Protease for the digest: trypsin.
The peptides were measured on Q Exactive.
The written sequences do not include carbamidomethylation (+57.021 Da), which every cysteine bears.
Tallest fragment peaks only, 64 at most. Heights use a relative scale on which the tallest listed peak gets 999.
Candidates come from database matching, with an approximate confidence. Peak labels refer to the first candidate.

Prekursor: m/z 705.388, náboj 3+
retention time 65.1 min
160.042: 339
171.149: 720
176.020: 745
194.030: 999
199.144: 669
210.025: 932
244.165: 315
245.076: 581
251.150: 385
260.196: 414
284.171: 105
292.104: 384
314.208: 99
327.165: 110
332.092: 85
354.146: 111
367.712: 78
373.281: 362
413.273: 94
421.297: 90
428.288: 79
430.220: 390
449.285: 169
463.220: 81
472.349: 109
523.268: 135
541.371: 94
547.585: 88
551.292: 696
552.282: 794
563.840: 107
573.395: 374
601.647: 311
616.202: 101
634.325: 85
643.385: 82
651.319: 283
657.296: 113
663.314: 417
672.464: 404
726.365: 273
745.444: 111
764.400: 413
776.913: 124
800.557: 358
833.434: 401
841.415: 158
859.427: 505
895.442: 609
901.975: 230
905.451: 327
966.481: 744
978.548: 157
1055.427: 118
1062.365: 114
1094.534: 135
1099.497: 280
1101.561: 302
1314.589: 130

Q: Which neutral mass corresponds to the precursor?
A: From (m/z − 1.00728) × 3 we get 2113.142 Da.

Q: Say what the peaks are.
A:
mz,ion
260.196,y2+
373.281,y3+
472.349,y4+
573.395,y5+
672.464,y6+
800.557,y7+
833.434,y14++
901.975,y15++
601.647,y15+++
199.144,b2+
449.285,b4+
841.415,b7+
1099.497,b9+
1314.589,b11+
563.840,y10-H2O++
171.149,a2+
314.208,int(TVL)
413.273,int(VTVL)
428.288,int(KVTV)

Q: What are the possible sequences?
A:
  VVIHNYDEESQKVTVLLK (very high, 99%)